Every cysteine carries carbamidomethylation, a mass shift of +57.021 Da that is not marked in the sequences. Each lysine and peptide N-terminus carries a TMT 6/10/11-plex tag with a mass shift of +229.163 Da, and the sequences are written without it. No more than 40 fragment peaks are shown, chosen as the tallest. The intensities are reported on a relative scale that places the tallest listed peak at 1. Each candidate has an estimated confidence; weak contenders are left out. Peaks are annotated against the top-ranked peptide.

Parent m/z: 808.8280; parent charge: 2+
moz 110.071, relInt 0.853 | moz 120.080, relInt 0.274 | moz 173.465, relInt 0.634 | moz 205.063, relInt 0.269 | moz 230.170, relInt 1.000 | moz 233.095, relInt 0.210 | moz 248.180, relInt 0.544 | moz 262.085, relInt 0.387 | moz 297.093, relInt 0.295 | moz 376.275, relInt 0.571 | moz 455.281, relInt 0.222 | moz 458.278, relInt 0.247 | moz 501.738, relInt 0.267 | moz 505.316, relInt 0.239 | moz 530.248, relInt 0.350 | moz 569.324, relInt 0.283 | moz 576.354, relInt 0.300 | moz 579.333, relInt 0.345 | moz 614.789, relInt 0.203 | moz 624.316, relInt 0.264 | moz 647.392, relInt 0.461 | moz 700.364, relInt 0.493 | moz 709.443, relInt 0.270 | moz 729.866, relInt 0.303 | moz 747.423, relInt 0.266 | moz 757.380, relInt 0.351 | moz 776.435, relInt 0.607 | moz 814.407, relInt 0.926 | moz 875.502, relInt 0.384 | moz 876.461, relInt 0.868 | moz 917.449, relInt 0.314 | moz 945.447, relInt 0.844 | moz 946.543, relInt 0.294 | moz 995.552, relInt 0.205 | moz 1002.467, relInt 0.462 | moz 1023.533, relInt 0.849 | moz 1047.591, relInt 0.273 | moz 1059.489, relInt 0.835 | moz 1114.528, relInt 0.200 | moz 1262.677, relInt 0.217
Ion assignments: y(2) +M[Oxidation]M 297.09, b(3) +GPA 455.28, b(5) +GG 569.32, b(6) +M 700.36, b(7) +G 757.38, b(8) +G 814.41, b(9) +M 945.45, b(10) +G 1002.47, b(11) +G 1059.49, y(2)-CH4SO 233.10, a(9) 917.45, int. GGM[Oxidation] 262.09, cleaved tag 230.17
Peptide matches:
  GPAGGMGGMGGM[Oxidation]GGM[Oxidation]M: strong
  GPAGGMGGMGGM[Oxidation]GGMM[Oxidation]: very weak
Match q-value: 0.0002
Species: Chaetomium thermophilum
Precursor neutral mass: 1615.641 Da
Order taken from the database: G1-A3, M12-G14, M15-M16

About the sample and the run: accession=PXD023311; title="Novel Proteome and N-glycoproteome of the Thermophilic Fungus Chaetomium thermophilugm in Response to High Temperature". Species sampled: Thermochaetoides thermophila. Sample conditions: strain: CGMCC 3.17990; material: mycelium; medium: CCM medium; time: 3 days growth; temperature: 30, 50 and 55 °C mixed in one TMT set; fraction: 3. The protein sample was treated with trypsin for digestion. Data were collected with HCD fragmentation on Q Exactive Plus.